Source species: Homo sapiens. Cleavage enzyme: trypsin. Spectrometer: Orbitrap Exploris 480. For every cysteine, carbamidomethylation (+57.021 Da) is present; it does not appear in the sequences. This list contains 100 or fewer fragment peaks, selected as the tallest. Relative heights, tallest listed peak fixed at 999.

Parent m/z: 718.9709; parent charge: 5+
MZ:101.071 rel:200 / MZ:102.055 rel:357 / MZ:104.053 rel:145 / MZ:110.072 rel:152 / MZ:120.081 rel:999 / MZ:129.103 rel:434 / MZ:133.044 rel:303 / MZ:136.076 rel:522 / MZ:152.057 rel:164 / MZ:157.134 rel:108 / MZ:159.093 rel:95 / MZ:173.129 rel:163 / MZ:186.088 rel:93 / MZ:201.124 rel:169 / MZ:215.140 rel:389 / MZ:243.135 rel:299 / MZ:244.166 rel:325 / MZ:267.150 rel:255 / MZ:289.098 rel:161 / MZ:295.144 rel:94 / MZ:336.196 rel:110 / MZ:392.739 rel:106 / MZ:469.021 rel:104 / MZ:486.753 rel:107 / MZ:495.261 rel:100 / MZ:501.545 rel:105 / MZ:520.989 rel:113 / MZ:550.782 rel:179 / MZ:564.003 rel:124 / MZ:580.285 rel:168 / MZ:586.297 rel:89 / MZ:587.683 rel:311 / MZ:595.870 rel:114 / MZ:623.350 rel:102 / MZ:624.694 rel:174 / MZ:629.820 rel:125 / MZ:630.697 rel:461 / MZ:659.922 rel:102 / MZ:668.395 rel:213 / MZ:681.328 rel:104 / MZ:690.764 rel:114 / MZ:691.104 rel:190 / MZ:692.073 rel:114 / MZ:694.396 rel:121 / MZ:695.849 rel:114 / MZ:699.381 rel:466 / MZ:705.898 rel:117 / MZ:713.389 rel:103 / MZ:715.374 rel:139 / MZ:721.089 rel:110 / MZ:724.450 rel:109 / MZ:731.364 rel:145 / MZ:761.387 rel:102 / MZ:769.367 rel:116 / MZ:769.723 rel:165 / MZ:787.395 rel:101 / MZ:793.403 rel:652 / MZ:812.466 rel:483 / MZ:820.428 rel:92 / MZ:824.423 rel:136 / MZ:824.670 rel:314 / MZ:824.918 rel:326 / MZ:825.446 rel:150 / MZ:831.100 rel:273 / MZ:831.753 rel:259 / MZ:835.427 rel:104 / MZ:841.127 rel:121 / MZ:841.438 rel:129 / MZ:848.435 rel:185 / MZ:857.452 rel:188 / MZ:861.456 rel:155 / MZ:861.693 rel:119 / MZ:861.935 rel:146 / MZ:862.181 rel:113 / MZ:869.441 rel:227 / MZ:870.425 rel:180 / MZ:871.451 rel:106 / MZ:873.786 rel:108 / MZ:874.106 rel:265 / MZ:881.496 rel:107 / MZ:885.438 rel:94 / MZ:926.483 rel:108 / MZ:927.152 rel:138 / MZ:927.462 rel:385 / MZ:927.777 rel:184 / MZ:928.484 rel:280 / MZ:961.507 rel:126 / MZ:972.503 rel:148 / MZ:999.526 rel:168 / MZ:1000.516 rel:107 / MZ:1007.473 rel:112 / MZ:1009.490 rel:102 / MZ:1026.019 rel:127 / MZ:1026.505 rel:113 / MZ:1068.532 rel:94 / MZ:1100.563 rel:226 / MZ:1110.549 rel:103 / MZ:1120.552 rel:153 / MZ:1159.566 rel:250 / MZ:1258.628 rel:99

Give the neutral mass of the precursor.
By the relation M = (m/z − 1.00728) × 5, M is 3589.818 Da.

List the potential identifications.
VTNRDIICQIAYARIEGDMIVCAAYAHELPK
How sure: very strong, 99%
Could also be: none close

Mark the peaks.
793.403: y21^3+; 136.076: imm(Y); 812.466: b7; 699.381: b6; 129.103: y1-H2O; 102.055: imm(E); 244.166: y2; 133.044: imm(C(cam)); 928.484: y8; 831.100: y22^3+; 1159.566: y10; 1100.563: b9; 101.071: imm(Q); 857.452: y7; 550.782: b9^2+; 201.124: b2; 580.285: y10^2+; 999.526: y9; 769.723: y20^3+; 173.129: a2; 110.072: imm(H); 972.503: b8; 104.053: imm(M); 715.374: precursor-H2O^5+; 629.820: y11^2+; 694.396: y6; 873.786: y23^3+; 486.753: b8^2+; 1110.549: b19^2+; 623.350: y5; 1258.628: y11; 586.297: b5